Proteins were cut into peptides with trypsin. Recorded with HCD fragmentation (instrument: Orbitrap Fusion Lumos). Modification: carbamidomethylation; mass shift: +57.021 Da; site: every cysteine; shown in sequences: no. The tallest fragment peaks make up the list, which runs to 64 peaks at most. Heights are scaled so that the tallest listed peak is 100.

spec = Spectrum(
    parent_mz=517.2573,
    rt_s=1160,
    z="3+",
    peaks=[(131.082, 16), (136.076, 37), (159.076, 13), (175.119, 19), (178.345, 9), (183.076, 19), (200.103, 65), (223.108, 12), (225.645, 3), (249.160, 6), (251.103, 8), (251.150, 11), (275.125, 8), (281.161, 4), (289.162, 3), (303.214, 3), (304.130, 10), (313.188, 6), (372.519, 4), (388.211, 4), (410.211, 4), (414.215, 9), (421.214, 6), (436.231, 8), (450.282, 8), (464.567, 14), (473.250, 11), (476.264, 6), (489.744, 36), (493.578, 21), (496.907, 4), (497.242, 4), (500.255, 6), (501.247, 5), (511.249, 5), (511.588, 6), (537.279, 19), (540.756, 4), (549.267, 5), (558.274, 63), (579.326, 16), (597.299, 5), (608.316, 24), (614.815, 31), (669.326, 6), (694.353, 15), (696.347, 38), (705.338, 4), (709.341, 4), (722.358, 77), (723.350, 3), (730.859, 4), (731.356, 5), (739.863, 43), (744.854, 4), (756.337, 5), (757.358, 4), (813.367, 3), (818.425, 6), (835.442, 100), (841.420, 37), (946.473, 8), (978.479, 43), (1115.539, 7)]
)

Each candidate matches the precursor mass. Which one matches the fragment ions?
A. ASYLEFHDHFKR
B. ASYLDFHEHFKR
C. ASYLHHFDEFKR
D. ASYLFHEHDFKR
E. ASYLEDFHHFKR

Chosen: C (ASYLHHFDEFKR).

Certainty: 99%
Fragment assignments:
131.082,a2
136.076,imm(Y)
159.076,b2
175.119,y1
223.108,internal-SY-CO
225.645,y3++
251.103,internal-SY
251.150,internal-LH
275.125,internal-HH
281.161,y4-H2O++
303.214,y2
304.130,b3-H2O
388.211,internal-LHH
410.211,y9+++
414.215,internal-YLH
421.214,y6++
450.282,y3
464.567,y10+++
489.744,y7++
493.578,y11+++
501.247,internal-SYLH
511.249,precursor-H2O+++
511.588,precursor-H2O+++ M+1
549.267,y8-H2O++
558.274,y8++
579.326,y4
614.815,y9++
694.353,y5
696.347,y10++
709.341,b6
730.859,y11-H2O++
731.356,y11-NH3++
739.863,y11++
841.420,y6
978.479,y7
1115.539,y8
Another precursor seems to contribute: AQINATFNR [z=2] - b2 200.103, y2 289.162, b3 313.188, y3 436.231, y4 537.279, y5 608.316, y6 722.358, y7 835.442